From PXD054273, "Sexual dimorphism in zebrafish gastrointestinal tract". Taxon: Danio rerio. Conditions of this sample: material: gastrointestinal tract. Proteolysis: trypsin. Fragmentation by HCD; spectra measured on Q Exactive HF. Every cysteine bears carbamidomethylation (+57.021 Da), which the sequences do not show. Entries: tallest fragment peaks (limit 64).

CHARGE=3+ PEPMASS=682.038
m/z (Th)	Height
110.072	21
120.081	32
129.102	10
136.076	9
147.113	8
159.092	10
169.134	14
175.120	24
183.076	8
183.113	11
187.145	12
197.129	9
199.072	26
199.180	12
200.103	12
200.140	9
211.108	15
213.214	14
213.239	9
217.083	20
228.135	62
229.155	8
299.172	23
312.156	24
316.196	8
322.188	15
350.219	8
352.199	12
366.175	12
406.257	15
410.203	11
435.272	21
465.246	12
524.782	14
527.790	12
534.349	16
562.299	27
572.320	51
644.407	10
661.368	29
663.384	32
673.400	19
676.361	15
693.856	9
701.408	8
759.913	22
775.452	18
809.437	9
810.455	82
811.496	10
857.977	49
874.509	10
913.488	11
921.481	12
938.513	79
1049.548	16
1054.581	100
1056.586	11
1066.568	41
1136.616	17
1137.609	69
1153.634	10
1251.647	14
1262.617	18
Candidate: ESLPVDLHVPFHSLQAVR
P(correct): 99%
Backbone bonds with an ion: 9 of 17
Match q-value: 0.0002
Species: Danio rerio
Peak annotations: {"immonium H": 110.072, "immonium F": 120.081, "y1+": 175.120, "b2-H2O+": 199.072, "b2+": 217.083, "int QAV": 299.172, "b3-H2O+": 312.156, "int LHV": 350.219, "int DLH": 366.175, "int VDLH": 465.246, "y9++": 527.790, "int PVDLH": 562.299, "y15+++": 572.320, "int PVDLHV": 661.368, "y6+": 673.400, "parent-NH3+++": 676.361, "y13++": 759.913, "y14++": 809.437, "y7+": 810.455, "y15++": 857.977, "y9+": 1054.581, "y10-NH3+": 1136.616, "y10+": 1153.634}